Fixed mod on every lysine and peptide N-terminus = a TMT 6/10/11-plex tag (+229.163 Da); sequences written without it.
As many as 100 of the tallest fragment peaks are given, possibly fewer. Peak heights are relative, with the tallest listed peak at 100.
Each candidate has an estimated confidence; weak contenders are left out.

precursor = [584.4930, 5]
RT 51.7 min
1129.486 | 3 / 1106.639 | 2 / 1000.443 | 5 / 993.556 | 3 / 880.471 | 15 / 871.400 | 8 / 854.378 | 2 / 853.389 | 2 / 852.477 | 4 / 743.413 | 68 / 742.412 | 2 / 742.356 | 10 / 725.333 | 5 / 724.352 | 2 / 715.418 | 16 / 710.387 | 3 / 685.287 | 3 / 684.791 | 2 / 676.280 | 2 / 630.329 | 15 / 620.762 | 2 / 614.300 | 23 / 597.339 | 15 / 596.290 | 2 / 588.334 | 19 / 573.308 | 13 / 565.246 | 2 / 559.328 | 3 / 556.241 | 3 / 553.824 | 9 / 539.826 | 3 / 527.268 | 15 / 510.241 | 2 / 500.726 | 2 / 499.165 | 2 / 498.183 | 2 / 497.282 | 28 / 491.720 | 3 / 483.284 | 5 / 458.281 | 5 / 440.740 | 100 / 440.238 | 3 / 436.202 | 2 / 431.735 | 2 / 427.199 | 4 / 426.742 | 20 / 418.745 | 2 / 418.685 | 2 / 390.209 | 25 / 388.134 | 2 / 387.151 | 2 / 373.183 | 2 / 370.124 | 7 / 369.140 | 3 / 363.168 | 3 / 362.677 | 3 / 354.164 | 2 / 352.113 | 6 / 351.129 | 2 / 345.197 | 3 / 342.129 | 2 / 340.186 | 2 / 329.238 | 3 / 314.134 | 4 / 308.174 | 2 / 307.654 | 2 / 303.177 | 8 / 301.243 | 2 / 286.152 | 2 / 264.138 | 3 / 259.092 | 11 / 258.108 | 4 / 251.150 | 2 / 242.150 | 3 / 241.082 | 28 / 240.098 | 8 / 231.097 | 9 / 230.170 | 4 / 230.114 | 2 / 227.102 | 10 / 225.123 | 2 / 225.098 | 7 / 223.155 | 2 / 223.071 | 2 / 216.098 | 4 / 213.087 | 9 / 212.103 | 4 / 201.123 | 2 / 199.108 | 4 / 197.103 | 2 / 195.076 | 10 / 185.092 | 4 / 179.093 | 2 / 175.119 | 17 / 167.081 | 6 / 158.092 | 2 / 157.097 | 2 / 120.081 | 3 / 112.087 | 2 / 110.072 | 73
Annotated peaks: y1 (175.119); y2 (303.177); y3 (390.209); y4 (527.268); y4++ (264.138); y5 (614.300); y5++ (307.654); y6 (742.356); y7 (871.400); y7++ (436.202); y8 (1000.443); y8++ (500.726); y9 (1129.486); y9++ (565.246); b1 (329.238); b2 (458.281); b3 (573.308); b4 (630.329); b5 (743.413); b6 (880.471); b6++ (440.740); b7 (993.556); b7++ (497.282); b8 (1106.639); b8++ (553.824); b9++ (597.339); b11++ (710.387); y1-NH3 (158.092); y2-NH3 (286.152); y3-NH3 (373.183); y4-NH3 (510.241); y5-H2O (596.290); y6-H2O (724.352); y6-NH3 (725.333); y6-H2O++ (362.677); y6-NH3++ (363.168); y7-H2O (853.389); y7-NH3 (854.378); y7-H2O++ (427.199); y8-H2O++ (491.720); y9-H2O++ (556.241); y10-H2O++ (620.762); y11-H2O++ (684.791); y11-NH3++ (685.287); b6-H2O++ (431.735); b9-H2O++ (588.334); a1 (301.243); a5 (715.418); a6 (852.477); int(SP-CO) (157.097); int(SP-H2O) (167.081); int(SP) (185.092); int(SH-CO) (197.103); int(PE-CO) (199.108); int(IS) (201.123); int(QS) (216.098); int(LH-CO) (223.155); int(SH) (225.098); int(PE) (227.102); int(QE-CO) (230.114); int(EE-CO) (231.097); int(QE-H2O) (240.098); int(EE-H2O) (241.082); int(LQ) (242.150); int(LH) (251.150); int(QE) (258.108); int(EE) (259.092); int(GLH) (308.174); int(SPE) (314.134); int(PEL) (340.186); int(QEE-H2O) (369.140); int(EEE-H2O) (370.124); int(QEE) (387.151); int(EEE) (388.134); imm(H) (110.072); imm(R-NH3) (112.087); whole tag (230.170)
Candidates:
  VEDGLHIISPELQEEEEQSHSQR - 99%
Mods: only the fixed ones
Molecular formula: C120[13C]4H197N34[15N]O46
Bond coverage: 19 of 22
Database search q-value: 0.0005
Measured neutral mass: 2917.429 Da
Residues the ladder does not order: P10-E11, L12-E14

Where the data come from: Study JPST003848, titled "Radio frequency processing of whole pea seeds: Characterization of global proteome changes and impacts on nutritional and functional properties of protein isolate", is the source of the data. Species: Lathyrus oleraceus subsp. oleraceus. Conditions of this sample: material: seed protein isolate. Proteolysis was carried out with trypsin. Data were collected with HCD fragmentation on Q Exactive.